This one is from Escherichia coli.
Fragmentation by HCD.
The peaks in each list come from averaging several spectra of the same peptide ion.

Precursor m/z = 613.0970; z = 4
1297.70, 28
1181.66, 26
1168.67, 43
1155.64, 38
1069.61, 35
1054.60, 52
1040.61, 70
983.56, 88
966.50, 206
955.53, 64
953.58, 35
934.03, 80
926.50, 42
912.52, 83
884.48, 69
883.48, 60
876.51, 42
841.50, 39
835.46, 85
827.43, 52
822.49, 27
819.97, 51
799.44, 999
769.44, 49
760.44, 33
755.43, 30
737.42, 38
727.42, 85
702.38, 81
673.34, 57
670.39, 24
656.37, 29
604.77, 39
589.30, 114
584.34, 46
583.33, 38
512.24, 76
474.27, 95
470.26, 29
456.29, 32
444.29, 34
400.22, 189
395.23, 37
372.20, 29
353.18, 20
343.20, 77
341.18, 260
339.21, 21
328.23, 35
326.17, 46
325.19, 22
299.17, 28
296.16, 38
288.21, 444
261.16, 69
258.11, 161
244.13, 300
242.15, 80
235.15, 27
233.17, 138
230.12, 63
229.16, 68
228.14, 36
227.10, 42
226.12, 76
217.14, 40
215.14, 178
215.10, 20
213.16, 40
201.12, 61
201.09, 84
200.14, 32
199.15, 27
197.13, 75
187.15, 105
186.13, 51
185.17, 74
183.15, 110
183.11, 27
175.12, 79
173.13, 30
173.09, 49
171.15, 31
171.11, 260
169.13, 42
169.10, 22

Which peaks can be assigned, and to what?
175.12 -> y1 +R | 288.21 -> y2 +L | 474.27 -> y4 +AD | 589.30 -> y5 +D | 702.38 -> y6 +L | 799.44 -> y7 +P | 400.22 -> y7++ | 912.52 -> y8 +I | 1155.64 -> y10 +DK | 670.39 -> y12++ +AL | 819.97 -> y15++ +GKN | 876.51 -> y16++ +L | 934.03 -> y17++ +D | 983.56 -> y18++ +V | 760.44 -> y21+++ +AEI | 171.11 -> b2 +LG | 242.15 -> b3 +A | 1181.66 -> b12 | 769.44 -> b15++ +LDK | 353.18 -> b4-H2O | 173.09 -> int. AE-CO | 185.17 -> int. IV-CO | 186.13 -> int. GK | 201.09 -> int. AE | 213.16 -> int. IV | 215.10 -> int. VD | 244.13 -> int. DK | 258.11 -> int. GAE | 299.17 -> int. NAL | 326.17 -> int. PLD | 512.24 -> int. PLDAD

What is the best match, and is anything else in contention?
LGAEIVDLGKNALDKIPLDADLR, 99%

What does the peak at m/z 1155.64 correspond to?
For m/z 1155.64, the assignment is y10: the last 10 residues (DKIPLDADLR), charge 1+.

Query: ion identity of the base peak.
The signal at m/z 799.44 corresponds to y7, namely the last 7 residues (PLDADLR), charge 1+.

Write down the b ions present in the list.
b2, b3, b12 and b15.

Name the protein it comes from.
Dual-action ribosomal maturation protein DarP (darP, P0A8X0), residues 42 to 64.